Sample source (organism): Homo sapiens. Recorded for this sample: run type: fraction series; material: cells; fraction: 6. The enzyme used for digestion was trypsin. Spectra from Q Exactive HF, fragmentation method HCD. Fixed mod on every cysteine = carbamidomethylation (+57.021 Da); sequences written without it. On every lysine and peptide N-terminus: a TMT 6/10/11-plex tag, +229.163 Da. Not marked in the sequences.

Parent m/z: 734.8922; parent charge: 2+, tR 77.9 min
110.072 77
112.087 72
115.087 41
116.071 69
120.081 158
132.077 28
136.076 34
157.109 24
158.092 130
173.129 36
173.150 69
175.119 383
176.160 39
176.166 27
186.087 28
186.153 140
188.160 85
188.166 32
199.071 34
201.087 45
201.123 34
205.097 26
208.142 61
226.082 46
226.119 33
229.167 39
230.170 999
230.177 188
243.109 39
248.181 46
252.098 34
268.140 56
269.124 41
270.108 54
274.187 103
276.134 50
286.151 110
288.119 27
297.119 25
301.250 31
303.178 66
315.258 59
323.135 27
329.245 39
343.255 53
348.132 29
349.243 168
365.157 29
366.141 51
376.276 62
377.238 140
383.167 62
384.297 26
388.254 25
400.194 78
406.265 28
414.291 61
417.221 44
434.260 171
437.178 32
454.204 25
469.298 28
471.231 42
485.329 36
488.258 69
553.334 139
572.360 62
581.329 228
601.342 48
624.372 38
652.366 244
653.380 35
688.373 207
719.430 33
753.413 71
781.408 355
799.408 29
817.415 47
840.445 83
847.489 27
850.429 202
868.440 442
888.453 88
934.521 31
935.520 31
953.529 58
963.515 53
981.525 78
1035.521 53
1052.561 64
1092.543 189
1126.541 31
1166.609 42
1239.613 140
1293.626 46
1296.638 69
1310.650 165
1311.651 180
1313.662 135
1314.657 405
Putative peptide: FGFAESIANQR (confidence 99%)
PTMs: only the fixed ones; Theoretical neutral mass: 1467.7673 Da; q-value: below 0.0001; Protein: Exosome complex component RRP45 (EXOSC9, Q06265); Precursor neutral mass: 1467.770 Da
Peak assignments:
112.09 → imm(R-NH3)
120.08 → imm(F)
157.11 → y1-H2O
158.09 → y1-NH3
173.13 → internal SI-CO
175.12 → y1
186.09 → internal AN
201.09 → internal AE
201.12 → internal SI
205.10 → internal GF
230.17 → intact tag
243.11 → internal NQ
270.11 → internal AES-H2O
276.13 → internal GFA
286.15 → y2-NH3
288.12 → internal AES
303.18 → y2
349.24 → a1
377.24 → b1
400.19 → y3-NH3
406.27 → a2
417.22 → y3
434.26 → b2
471.23 → y4-NH3
488.26 → y4
553.33 → a3
581.33 → b3
601.34 → y5
624.37 → a4
652.37 → b4
688.37 → y6
753.41 → a5
781.41 → b5
799.41 → y7-H2O
817.42 → y7
840.45 → a6
850.43 → b6-H2O
868.44 → b6
888.45 → y8
953.53 → a7
963.52 → b7-H2O
981.53 → b7
1035.52 → y9
1052.56 → b8
1092.54 → y10
1166.61 → b9
Further peaks fit a co-eluting peptide: LAASFQSMEVR/2 at m/z 734.40, with y2 274.19, b2 414.29, b3 485.33, b4 572.36, b5 719.43, b6 847.49, b7 934.52